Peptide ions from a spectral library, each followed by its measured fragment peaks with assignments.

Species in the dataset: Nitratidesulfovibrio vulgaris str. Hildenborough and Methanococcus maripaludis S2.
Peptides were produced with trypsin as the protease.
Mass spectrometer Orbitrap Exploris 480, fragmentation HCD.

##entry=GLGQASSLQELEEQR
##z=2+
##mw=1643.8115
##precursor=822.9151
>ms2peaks
> (101.071 82) [imm Q]
> (110.072 52)
> (129.103 87)
> (143.118 335) [a2]
> (169.061 43)
> (171.113 314) [b2]
> (175.120 161) [y1]
> (186.088 251) [int GQ]
> (223.156 42)
> (228.137 72) [b3]
> (230.115 72)
> (242.151 45) [int LQ]
> (245.162 191)
> (251.152 38)
> (254.151 37)
> (257.126 91) [int GQA]
> (299.172 78) [int LGQ]
> (301.189 38)
> (303.179 203) [y2]
> (316.200 55)
> (321.158 45)
> (325.189 60)
> (329.183 78) [int SLQ]
> (353.183 39)
> (356.195 104) [b4]
> (382.210 148)
> (392.194 37)
> (399.239 88) [a5]
> (409.222 38) [b5-18]
> (410.204 112) [b5-17]
> (427.232 122) [b5]
> (432.222 228) [y3]
> (469.242 48)
> (496.251 65) [b6-18]
> (497.242 45) [b6-17]
> (514.265 48) [b6]
> (561.265 312) [y4]
> (583.287 40) [b7-18]
> (674.349 293) [y5]
> (696.370 41) [b8-18]
> (700.350 65) [y12-18^2]
> (729.355 66) [y13-17^2]
> (785.383 47) [y6-18]
> (803.393 403) [y6]
> (805.426 111)
> (813.930 39)
> (814.419 79)
> (913.438 53) [y7-18]
> (914.434 121) [y7-17]
> (931.453 558) [y7]
> (1044.537 358) [y8]
> (1048.490 68)
> (1114.554 42)
> (1131.569 555) [y9]
> (1182.584 42)
> (1200.590 57) [y10-18]
> (1201.594 70) [y10-18+i]
> (1218.601 999) [y10]
> (1271.622 46) [y11-18]
> (1272.622 64) [y11-17]
> (1289.638 683) [y11]
> (1317.661 42)
> (1474.724 58) [y13]
> (1475.722 66) [y13+i]
Confidence: confident

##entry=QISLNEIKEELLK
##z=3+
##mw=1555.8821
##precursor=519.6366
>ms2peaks
> (101.071 61) [a1]
> (102.055 59) [imm E]
> (120.081 124)
> (129.066 143)
> (129.102 368) [y1-18]
> (130.087 180) [y1-17]
> (147.113 314) [y1]
> (173.129 277) [int IS-28]
> (196.145 128)
> (197.129 667)
> (201.124 98) [int IS]
> (214.155 260) [a2]
> (224.139 65) [b2-18]
> (225.124 62) [b2-17]
> (242.150 34) [b2]
> (244.094 89) [int NE]
> (260.199 109) [y2]
> (299.062 113)
> (312.156 85) [b3-17]
> (315.169 43) [int SLN]
> (320.125 193)
> (321.128 301)
> (357.179 63) [int LNE]
> (373.282 49) [y3]
> (380.235 57) [y6^2]
> (392.201 74)
> (415.039 42)
> (419.194 45)
> (420.195 181)
> (424.255 51) [b4-18]
> (436.778 127) [y7^2]
> (439.257 36) [y11^3]
> (444.211 118) [int SLNE]
> (492.290 59) [y8-18^2]
> (500.273 74) [int EIKE]
> (501.294 51) [y8^2]
> (502.329 79) [y4]
> (507.628 33)
> (513.633 820) [prec-18^3]
> (538.300 105) [b5-18]
> (549.808 58) [y9-17^2]
> (558.320 541) [y9^2]
> (583.808 67) [b10-18^2]
> (613.356 137) [y5-18]
> (614.863 230) [y10^2]
> (626.355 53)
> (631.367 235) [y5]
> (640.344 80) [b11-18^2]
> (649.371 49) [y11-18^2]
> (649.869 68) [y11-17^2]
> (658.378 999) [y11^2]
> (667.343 306) [b6-18]
> (668.338 82)
> (714.921 40) [y12^2]
> (759.463 373) [y6]
> (770.436 35)
> (780.425 161) [b7-18]
> (872.550 180) [y7]
> (943.475 47)
> (969.529 37)
> (1001.592 85) [y8]
> (1056.563 68)
> (1115.632 129) [y9]
> (1169.656 36)
Confidence: confident

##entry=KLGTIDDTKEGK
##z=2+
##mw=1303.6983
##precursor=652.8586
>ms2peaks
> (101.108 71) [a1]
> (118.174 27)
> (129.103 999) [y1-18]
> (130.087 30) [y1-17]
> (141.103 24)
> (147.113 80) [y1]
> (186.125 49) [y2-18]
> (197.166 101)
> (204.135 302) [y2]
> (224.176 49) [b2-18]
> (225.160 33) [b2-17]
> (230.151 23) [int TK]
> (242.187 122) [b2]
> (278.155 22)
> (299.209 34) [b3]
> (315.168 120) [y3-18]
> (333.178 141) [y3]
> (382.247 43) [b4-18]
> (400.256 35) [b4]
> (456.275 39)
> (461.272 61) [y4]
> (466.250 24)
> (485.350 35) [a5]
> (495.333 26) [b5-18]
> (513.343 49) [b5]
> (523.270 42)
> (532.270 81) [y10^2]
> (542.289 34) [b10-18^2]
> (544.310 26) [y5-18]
> (551.294 67) [b10^2]
> (562.323 230) [y5]
> (579.808 77) [b11^2]
> (588.813 240) [y11^2]
> (603.268 23)
> (617.283 26)
> (628.369 90) [b6]
> (630.848 24)
> (634.303 140)
> (634.848 61)
> (635.334 118)
> (643.854 669) [prec-18^2]
> (677.348 146) [y6]
> (743.396 189) [b7]
> (774.369 31) [y7-18]
> (792.377 228) [y7]
> (826.433 28) [b8-18]
> (842.396 28)
> (844.449 83) [b8]
> (860.407 84)
> (861.448 26)
> (887.447 28) [y8-18]
> (905.461 163) [y8]
> (917.427 30)
> (955.489 30)
> (972.541 157) [b9]
> (973.510 70)
> (1006.506 105) [y9]
> (1045.519 102) [y10-18]
> (1063.531 865) [y10]
> (1083.573 111) [b10-18]
> (1101.584 147) [b10]
> (1102.574 57)
> (1158.605 123) [b11]
> (1176.616 515) [y11]
Confidence: confident